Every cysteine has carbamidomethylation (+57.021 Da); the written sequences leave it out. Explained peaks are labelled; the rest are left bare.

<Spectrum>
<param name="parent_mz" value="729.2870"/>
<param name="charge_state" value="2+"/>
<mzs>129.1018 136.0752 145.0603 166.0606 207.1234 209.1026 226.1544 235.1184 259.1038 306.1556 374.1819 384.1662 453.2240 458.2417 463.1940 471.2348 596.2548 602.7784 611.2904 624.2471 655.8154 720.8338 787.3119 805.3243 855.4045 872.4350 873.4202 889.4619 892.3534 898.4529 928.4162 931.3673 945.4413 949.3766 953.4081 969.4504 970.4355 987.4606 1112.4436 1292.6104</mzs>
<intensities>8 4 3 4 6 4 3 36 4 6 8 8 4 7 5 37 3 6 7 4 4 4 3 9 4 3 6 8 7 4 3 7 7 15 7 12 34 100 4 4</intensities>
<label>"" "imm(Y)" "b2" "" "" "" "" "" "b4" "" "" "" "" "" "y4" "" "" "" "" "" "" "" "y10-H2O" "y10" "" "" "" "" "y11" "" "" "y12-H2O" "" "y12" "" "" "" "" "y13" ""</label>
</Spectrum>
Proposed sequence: SGGGSYGSGGGGGGHGSY
Reliability: 0.90
Next best: none in contention
Theoretical neutral mass: 1456.5603 Da
Bond coverage: 7 of 17
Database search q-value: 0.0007
Protein: Keratin, type II cytoskeletal 1 (KRT1, P04264)
Taxon: Homo sapiens
Specificity: one end was not made by the enzyme

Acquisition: Derived from Caenorhabditis elegans. Sample conditions: strain: syp-4::ha(ie29); gfp::cosa-1(meIs8); genotype: HA-tagged SYP-4, GFP-tagged COSA-1; material: meiotic nuclei from germline; time: young adult (48 hours after L1); medium: peptone-enriched nematode growth medium with E. coli OP50; treatment: bait: anti-HA antibody (SYP-4::HA); extract: anti-HA immunoprecipitation, in-gel digestion. Digest: chymotrypsin.